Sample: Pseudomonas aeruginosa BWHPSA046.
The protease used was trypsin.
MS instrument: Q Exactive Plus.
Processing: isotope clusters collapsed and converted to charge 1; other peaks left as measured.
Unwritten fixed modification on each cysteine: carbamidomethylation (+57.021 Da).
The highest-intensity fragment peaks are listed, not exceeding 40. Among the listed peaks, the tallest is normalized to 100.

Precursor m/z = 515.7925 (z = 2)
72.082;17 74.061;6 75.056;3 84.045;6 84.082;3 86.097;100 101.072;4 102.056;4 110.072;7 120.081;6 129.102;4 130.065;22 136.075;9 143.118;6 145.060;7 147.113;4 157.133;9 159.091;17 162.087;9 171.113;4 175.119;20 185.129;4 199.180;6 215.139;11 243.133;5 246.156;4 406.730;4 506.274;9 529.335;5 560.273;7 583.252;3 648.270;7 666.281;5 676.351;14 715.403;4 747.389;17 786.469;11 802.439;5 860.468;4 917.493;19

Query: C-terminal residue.
Lysine, i.e. K.

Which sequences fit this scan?
IGIATLDAEK
P(correct): 0.99

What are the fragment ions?
| m/z | ion |
|---|---|
| 86.097 | imm L/I |
| 917.493 | y9+ |
| 747.389 | y7+ |
| 676.351 | y6+ |
| 215.139 | internal-TL |
| 157.133 | internal-IA-CO |
| 143.118 | a2+ |
| 74.061 | imm T |
| 84.045 | imm E-H2O |
| 129.102 | y1-H2O+ |
| 860.468 | y8+ |
| 185.129 | internal-IA |
| 171.113 | b2+ |
| 147.113 | y1+ |
| 102.056 | imm E |
| 84.082 | imm K-NH3 |

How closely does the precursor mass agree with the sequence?
The computed m/z is 515.7926; the error is therefore -0.2 ppm.

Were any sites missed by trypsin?
None.

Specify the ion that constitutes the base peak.
m/z: 86.097 | Ion: imm L/I | Description: the immonium ion of leucine or isoleucine